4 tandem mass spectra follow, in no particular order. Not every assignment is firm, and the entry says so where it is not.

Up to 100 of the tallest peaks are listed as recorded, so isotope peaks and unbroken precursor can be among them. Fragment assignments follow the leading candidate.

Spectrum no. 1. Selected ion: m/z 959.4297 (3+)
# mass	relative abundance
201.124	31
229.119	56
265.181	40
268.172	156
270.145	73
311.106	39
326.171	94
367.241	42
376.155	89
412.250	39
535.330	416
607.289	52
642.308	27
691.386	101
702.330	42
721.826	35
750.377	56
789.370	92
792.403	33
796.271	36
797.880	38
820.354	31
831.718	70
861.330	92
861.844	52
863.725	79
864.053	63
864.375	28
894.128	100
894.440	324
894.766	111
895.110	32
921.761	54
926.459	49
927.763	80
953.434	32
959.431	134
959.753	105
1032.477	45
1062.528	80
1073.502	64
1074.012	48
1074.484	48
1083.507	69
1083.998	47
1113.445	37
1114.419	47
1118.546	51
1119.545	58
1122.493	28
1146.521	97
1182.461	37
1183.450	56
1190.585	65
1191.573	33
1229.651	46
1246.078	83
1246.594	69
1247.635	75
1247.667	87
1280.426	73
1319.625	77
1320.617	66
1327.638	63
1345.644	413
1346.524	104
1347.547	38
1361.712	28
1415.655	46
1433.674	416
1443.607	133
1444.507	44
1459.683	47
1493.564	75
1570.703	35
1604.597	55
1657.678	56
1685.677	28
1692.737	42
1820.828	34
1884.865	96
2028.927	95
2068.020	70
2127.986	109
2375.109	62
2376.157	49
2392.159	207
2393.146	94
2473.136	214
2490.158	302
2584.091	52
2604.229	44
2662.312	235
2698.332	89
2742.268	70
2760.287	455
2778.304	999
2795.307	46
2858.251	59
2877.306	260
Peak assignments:
268.172	y2+ +SR(+6)
367.241	y3+ +V
535.330	y5+ +PA
702.330	y6+ +S(ph)
789.370	y7+ +S
1443.607	y12+
750.377	b7+
894.440	b9+ +GS
1062.528	b11+ +PA
1190.585	b12+ +Q
1319.625	b13+ +E
1433.674	b14+ +N
691.386	y7-H3PO4+
1119.545	y10-H3PO4+
1345.644	y12-H3PO4+
1459.683	y13-H3PO4+
1884.865	y17-H3PO4+
2028.927	y19-H3PO4+
1083.507	y20-H3PO4++
1246.078	y23-H3PO4++
2604.229	y24-H3PO4+
270.145	b3-H2O+
1415.655	b14-H2O+
1122.493	b21-H3PO4++
953.434	precursor-H2O+++
959.431	precursor+++
326.171	internal PLD
607.289	internal PLDHGS
Proposed sequence: SSLPLDHGSPAQENPES(ph)EK(+4)SS(ph)PAVSR(+6) (confidence 0.98)
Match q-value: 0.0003
Measured neutral mass: 2875.267 Da

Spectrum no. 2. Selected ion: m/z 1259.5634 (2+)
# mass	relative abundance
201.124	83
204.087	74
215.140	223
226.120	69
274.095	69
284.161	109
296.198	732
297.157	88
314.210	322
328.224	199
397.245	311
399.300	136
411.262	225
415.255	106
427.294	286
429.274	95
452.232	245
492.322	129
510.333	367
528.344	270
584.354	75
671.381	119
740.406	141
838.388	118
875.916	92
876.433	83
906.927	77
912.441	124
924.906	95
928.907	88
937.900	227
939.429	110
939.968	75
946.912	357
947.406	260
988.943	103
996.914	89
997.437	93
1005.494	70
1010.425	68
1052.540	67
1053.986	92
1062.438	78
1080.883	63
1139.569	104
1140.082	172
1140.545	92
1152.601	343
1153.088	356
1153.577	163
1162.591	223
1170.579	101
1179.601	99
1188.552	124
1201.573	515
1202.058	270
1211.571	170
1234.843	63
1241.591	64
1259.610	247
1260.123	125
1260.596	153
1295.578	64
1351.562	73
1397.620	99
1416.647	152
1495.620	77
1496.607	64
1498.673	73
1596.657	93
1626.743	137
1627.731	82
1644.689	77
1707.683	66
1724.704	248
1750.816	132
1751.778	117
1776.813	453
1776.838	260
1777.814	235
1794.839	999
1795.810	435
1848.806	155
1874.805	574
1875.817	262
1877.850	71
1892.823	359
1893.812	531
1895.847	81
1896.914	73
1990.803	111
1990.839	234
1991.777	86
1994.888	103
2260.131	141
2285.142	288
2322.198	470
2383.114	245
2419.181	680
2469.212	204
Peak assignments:
452.232	y4+
584.354	y5+ +K(+4)
671.381	y6+ +S
838.388	y7+ +S(ph)
1010.425	y9+ +GD
1990.803	y21+
201.124	b2+ +VT
314.210	b3+ +L
427.294	b4+ +L
528.344	b5+ +T
740.406	y7-H3PO4+
1351.562	y14-H3PO4+
1495.620	y16-H3PO4+
1596.657	y17-H3PO4+
1892.823	y21-H3PO4+
946.912	y21-H3PO4++
997.437	y22-H3PO4++
1053.986	y23-H3PO4++
296.198	b3-H2O+
510.333	b5-H2O+
399.300	a4+
226.120	internal PAG
297.157	internal PAGA
328.224	internal TLL
429.274	internal TLLT
947.406	y21-H3PO4++ 13C
1893.812	y21-H3PO4+ 13C
Proposed sequence: VTLLTPAGATGSGGGTS(ph)GDS(ph)SK(+4)GEDK(+4) (confidence 0.55) / VTLLTPAGATGS(ph)GGGTSGDS(ph)SK(+4)GEDK(+4) (confidence 0.10) / VTLLTPAGATGSGGGT(ph)SGDS(ph)SK(+4)GEDK(+4) (confidence 0.10) / VTLLTPAGATGSGGGTS(ph)GDSS(ph)K(+4)GEDK(+4) (confidence 0.10)
Measured neutral mass: 2517.112 Da

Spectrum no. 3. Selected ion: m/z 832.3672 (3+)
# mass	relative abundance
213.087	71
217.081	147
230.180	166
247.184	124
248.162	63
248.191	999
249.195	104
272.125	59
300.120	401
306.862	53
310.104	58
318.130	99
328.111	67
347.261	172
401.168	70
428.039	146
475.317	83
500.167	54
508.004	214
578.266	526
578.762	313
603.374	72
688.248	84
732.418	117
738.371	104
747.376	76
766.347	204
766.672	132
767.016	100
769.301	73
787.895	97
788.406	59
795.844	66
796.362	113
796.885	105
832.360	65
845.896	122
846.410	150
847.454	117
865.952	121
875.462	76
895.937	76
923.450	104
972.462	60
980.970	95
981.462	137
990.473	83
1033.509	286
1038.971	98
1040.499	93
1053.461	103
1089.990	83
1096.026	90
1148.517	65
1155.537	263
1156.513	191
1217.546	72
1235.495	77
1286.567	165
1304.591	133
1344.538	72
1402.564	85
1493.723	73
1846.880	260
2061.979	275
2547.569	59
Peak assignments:
248.191	y2+ +PK(+4)
347.261	y3+ +V
475.317	y4+ +Q
603.374	y5+ +Q
732.418	y6+ +E
847.454	y7+ +D
1033.509	y9+ +GE
1148.517	y10+ +D
1402.564	y12+ +SS(ph)
796.362	y14++ +GK(+4)
845.896	y15++ +V
1846.880	y17+ +GV
981.462	y18++ +D
1038.971	y19++ +D
318.130	b3+ +TSE
230.180	y2-H2O+
1217.546	y11-H3PO4+
1304.591	y12-H3PO4+
1493.723	y14-H3PO4+
747.376	y14-H3PO4++
972.462	y18-H2O++
1040.499	y20-H3PO4++
300.120	b3-H2O+
401.168	b4-H2O+
688.248	b7-H2O+
217.081	internal SE
272.125	internal DGV
249.195	y2+ 13C
Proposed sequence: TSETDDGVVGK(+4)SS(ph)DGEDEQQVPK(+4) (confidence 0.75) / TSETDDGVVGK(+4)S(ph)SDGEDEQQVPK(+4) (confidence 0.25)
Measured neutral mass: 2494.080 Da

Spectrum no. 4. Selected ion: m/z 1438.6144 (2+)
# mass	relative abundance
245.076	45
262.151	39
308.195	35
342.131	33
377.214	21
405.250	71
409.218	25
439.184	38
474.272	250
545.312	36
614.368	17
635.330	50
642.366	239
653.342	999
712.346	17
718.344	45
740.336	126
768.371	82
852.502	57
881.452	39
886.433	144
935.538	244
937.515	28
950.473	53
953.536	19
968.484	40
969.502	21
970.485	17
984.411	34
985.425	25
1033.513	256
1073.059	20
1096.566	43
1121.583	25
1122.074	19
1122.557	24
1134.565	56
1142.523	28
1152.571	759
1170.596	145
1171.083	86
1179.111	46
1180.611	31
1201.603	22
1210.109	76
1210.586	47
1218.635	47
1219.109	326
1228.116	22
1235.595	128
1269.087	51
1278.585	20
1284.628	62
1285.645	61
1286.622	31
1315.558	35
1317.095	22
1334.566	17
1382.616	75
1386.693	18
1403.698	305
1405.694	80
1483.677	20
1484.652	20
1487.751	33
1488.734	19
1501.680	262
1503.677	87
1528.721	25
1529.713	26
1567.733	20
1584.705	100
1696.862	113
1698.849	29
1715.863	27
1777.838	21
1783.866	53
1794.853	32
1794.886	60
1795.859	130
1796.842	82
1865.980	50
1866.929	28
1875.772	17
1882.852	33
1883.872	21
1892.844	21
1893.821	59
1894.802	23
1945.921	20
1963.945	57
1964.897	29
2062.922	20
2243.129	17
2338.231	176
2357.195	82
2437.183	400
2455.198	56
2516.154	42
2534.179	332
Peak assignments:
262.151	y2+ +SR
409.218	y3+ +F
653.342	y5+ +PF
768.371	y6+ +D
881.452	y7+ +L
968.484	y8+ +S
1152.571	y10+ +PS
1501.680	y13+ +PAT(ph)
1892.844	y16+ +PLT(ph)
245.076	b2+ +DE
342.131	b3+ +P
439.184	b4+ +P
984.411	b9+
635.330	y5-H2O+
950.473	y8-H2O+
1134.565	y10-H2O+
1235.595	y11-H3PO4+
1403.698	y13-H3PO4+
1483.677	y13-H2O+
1484.652	y13-NH3+
1584.705	y14-H3PO4+
1794.853	y16-H3PO4+
2534.179	y23-H3PO4+
718.344	b7-H3PO4+
886.433	b9-H3PO4+
1096.566	b11-H3PO4+
405.250	internal PPPL
Proposed sequence: DEPPPLS(ph)PAPLT(ph)PAT(ph)PSSLDPFFSR (confidence 0.90)
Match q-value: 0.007
Measured neutral mass: 2875.214 Da

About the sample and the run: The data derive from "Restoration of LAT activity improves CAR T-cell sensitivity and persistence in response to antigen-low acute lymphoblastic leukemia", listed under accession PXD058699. Source organism: Homo sapiens. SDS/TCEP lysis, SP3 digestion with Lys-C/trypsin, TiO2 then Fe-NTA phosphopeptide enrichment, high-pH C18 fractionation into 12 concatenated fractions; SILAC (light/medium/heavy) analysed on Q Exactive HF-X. Digestion enzyme: trypsin. Analysis was carried out on Q Exactive HF-X. Fragment m/z values are singly charged equivalents where a charge could be assigned, and as recorded otherwise.